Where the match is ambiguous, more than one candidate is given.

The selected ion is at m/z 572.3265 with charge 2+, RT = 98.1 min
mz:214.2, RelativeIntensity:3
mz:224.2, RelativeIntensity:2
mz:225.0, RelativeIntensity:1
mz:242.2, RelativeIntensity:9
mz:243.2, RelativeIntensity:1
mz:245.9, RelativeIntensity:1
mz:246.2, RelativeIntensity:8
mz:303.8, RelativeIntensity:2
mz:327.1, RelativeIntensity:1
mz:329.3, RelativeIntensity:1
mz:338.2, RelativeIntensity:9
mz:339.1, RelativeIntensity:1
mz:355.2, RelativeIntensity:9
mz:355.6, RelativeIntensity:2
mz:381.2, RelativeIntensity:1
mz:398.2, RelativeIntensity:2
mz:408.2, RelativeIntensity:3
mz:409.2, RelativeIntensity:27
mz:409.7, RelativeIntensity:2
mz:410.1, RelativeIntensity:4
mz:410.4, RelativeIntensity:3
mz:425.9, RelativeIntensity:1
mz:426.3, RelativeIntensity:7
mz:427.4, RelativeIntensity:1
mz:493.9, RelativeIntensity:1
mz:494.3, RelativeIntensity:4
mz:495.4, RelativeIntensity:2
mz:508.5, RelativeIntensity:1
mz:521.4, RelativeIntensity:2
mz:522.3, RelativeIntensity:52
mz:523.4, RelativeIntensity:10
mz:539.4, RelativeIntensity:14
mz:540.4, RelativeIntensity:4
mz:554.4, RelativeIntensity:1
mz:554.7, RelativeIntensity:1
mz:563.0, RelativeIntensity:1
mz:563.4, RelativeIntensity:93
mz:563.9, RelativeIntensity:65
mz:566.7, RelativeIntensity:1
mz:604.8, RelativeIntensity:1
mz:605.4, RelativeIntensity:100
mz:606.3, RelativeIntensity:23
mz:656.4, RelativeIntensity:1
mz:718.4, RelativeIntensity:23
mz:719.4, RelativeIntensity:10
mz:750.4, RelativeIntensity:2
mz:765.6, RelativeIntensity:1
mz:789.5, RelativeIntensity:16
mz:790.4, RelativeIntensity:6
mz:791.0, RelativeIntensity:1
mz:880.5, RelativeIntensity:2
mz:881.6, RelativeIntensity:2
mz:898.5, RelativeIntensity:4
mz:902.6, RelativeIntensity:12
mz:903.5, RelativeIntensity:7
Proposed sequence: QLLALPFDAR
Confidence: confident, 99%
Other candidates: n/a
Chemical formula: C53H86N14O14; Explained intensity: 80%; Backbone bonds with an ion: 5 of 9; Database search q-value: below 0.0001; From protein: E1 ubiquitin-activating enzyme (AB1Y20_007179, A0AB34IWQ4); Residues: 939-948; Measured neutral mass: 1142.638 Da
Interpreted peaks: 246.2 y2; 605.4 y5; 718.4 y6; 789.5 y7; 902.6 y8; 242.2 b2; 355.2 b3; 426.3 b4; 539.4 b5; 898.5 b8; 338.2 b3-NH3; 408.2 b4-H2O; 409.2 b4-NH3; 521.4 b5-H2O; 522.3 b5-NH3; 880.5 b8-H2O; 214.2 a2; 398.2 a4; 563.4 precursor-H2O(2+); 427.4 b4 13C; 523.4 b5-NH3 13C; 540.4 b5 13C; 606.3 y5 13C; 719.4 y6 13C; 790.4 y7 13C; 903.5 y8 13C

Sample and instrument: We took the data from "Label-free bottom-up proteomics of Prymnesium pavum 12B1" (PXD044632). The sample analysed here came from Prymnesium parvum. Sample details: strain: 12B1; material: lyophilized cell pellet; extract: tryptic peptides (urea/SDS lysate). Proteins were subjected to digestion with trypsin. The instrument was Orbitrap Fusion, and the fragmentation method was CID. The fragment scans are low resolution (about ±0.5 m/z).